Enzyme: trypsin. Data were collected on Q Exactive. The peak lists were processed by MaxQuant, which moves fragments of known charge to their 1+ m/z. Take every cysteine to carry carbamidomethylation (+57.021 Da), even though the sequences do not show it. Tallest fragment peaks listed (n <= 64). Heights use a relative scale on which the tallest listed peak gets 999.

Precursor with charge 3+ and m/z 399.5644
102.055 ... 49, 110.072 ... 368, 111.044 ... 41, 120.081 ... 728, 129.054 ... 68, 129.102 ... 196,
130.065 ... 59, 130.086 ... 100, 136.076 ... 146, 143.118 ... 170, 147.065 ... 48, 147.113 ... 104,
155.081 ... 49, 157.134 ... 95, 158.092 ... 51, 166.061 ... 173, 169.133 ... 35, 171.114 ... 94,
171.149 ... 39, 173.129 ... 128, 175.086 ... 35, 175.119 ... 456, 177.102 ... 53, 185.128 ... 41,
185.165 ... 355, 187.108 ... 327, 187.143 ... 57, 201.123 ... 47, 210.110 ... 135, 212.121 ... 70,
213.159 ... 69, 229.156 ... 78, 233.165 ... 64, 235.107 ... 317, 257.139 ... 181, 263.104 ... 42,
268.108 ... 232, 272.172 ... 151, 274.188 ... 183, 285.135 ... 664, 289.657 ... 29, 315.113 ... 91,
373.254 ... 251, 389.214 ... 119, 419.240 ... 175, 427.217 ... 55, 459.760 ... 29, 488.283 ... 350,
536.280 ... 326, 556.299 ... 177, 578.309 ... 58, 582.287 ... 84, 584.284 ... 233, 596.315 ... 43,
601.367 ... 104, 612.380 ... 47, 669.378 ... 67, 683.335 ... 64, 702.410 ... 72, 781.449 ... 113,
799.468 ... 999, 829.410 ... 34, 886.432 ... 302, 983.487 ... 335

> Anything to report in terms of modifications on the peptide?
No, none.

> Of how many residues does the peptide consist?
Length: 10 residues.

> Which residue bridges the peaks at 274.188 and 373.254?
The gap is 99.066, which matches valine (V), residue mass 99.068.

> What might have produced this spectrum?
IFHPTLDVVR - 99%

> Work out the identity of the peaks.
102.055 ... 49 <unknown>, 110.072 ... 368 <Imm-H>, 111.044 ... 41 <unknown>, 120.081 ... 728 <Imm-F>, 129.054 ... 68 <unknown>, 129.102 ... 196 <unknown>,
130.065 ... 59 <unknown>, 130.086 ... 100 <unknown>, 136.076 ... 146 <unknown>, 143.118 ... 170 <unknown>, 147.065 ... 48 <unknown>, 147.113 ... 104 <unknown>,
155.081 ... 49 <unknown>, 157.134 ... 95 <unknown>, 158.092 ... 51 <y1-17>, 166.061 ... 173 <unknown>, 169.133 ... 35 <unknown>, 171.114 ... 94 <unknown>,
171.149 ... 39 <unknown>, 173.129 ... 128 <unknown>, 175.086 ... 35 <unknown>, 175.119 ... 456 <y1>, 177.102 ... 53 <unknown>, 185.128 ... 41 <unknown>,
185.165 ... 355 <unknown>, 187.108 ... 327 <unknown>, 187.143 ... 57 <unknown>, 201.123 ... 47 <unknown>, 210.110 ... 135 <unknown>, 212.121 ... 70 <unknown>,
213.159 ... 69 <unknown>, 229.156 ... 78 <unknown>, 233.165 ... 64 <a2>, 235.107 ... 317 <unknown>, 257.139 ... 181 <unknown>, 263.104 ... 42 <unknown>,
268.108 ... 232 <unknown>, 272.172 ... 151 <unknown>, 274.188 ... 183 <y2>, 285.135 ... 664 <unknown>, 289.657 ... 29 <b5-18^2>, 315.113 ... 91 <unknown>,
373.254 ... 251 <y3>, 389.214 ... 119 <unknown>, 419.240 ... 175 <unknown>, 427.217 ... 55 <internal PTLD>, 459.760 ... 29 <y8-18^2>, 488.283 ... 350 <y4>,
536.280 ... 326 <unknown>, 556.299 ... 177 <unknown>, 578.309 ... 58 <b5-18>, 582.287 ... 84 <unknown>, 584.284 ... 233 <unknown>, 596.315 ... 43 <b5>,
601.367 ... 104 <y5>, 612.380 ... 47 <unknown>, 669.378 ... 67 <unknown>, 683.335 ... 64 <unknown>, 702.410 ... 72 <y6>, 781.449 ... 113 <y7-18>,
799.468 ... 999 <y7>, 829.410 ... 34 <unknown>, 886.432 ... 302 <unknown>, 983.487 ... 335 <unknown>